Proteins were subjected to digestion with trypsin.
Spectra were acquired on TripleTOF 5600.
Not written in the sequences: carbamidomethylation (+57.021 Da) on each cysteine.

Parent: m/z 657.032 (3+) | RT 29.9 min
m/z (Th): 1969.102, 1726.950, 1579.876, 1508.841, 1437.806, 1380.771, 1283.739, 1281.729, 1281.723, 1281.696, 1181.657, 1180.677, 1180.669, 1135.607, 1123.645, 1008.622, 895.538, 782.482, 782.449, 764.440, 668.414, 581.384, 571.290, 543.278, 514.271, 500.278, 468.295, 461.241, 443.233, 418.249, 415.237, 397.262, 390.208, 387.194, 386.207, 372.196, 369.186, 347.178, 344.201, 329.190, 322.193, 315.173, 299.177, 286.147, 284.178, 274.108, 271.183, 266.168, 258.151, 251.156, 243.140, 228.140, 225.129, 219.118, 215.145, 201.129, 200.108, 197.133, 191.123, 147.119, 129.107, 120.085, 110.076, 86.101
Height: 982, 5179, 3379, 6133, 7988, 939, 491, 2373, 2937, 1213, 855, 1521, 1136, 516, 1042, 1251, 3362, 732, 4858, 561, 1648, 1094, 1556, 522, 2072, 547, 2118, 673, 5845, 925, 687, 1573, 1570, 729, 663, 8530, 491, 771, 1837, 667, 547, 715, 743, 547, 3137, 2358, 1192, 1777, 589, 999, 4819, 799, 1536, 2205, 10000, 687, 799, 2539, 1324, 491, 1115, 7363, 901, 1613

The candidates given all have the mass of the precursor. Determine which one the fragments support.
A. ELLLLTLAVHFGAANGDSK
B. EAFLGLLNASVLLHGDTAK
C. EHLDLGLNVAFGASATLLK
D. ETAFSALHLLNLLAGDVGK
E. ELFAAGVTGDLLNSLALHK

E, i.e. ELFAAGVTGDLLNSLALHK.

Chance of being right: 0.99
Ion assignments: y3 at 397.262; y4 at 468.295; y5 at 581.384; y6 at 668.414; y7 at 782.449; y8 at 895.538; y9 at 1008.622; y10 at 1123.645; y11 at 1180.669; y12 at 1281.723; y13 at 1380.771; y14 at 1437.806; y15 at 1508.841; y16 at 1579.876; y17 at 1726.950; b3 at 390.208; b4 at 461.241; y7-H2O at 764.440; b3-H2O at 372.196; b4-H2O at 443.233; b5-H2O at 514.271; b6-H2O at 571.290; NSLA internal at 386.207